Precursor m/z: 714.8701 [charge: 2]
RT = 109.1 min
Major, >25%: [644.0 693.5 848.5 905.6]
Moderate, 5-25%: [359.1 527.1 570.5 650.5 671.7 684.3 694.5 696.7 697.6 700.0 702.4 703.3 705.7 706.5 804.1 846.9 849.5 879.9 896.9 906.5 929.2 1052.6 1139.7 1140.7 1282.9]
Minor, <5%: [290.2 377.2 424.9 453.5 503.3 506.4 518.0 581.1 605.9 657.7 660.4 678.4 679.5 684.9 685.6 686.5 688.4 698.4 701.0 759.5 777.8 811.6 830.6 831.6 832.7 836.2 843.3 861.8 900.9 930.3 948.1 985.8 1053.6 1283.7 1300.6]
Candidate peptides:
  (carb)-VFSFGPTFRAEK | 85%
Chemical formula: C67H97N17O18
Mass error: +4.1 ppm
Intensity explained: 46%
Bond coverage: 9 of 11
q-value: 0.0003
Explained peaks: y8 (905.6), y11++ (644.0), y7 (848.5), y10++ (570.5), y8 M+1 (906.5), b3-H2O (359.1), y9++ (527.1), y10 (1139.7), y9 (1052.6), prec-H2O++ (705.7), y7 M+1 (849.5), y10 M+1 (1140.7), b11 (1282.9), y5 (650.5), y4 (503.3), b2 (290.2), b4-H2O (506.4), b11 M+1 (1283.7), y9 M+1 (1053.6), b3 (377.2), y7++ (424.9), y7-H2O (830.6), b6-H2O (660.4), b6 (678.4)

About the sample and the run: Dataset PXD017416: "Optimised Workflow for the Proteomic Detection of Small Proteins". This one is from Bacillus subtilis subsp. subtilis str. 168. Sample conditions: strain: 168 trp+; material: cells; extract: Lys-C digest; method: LTQ Orbitrap Elite, CID. These are CID spectra. MS2 resolution: low (0.5 m/z tolerance).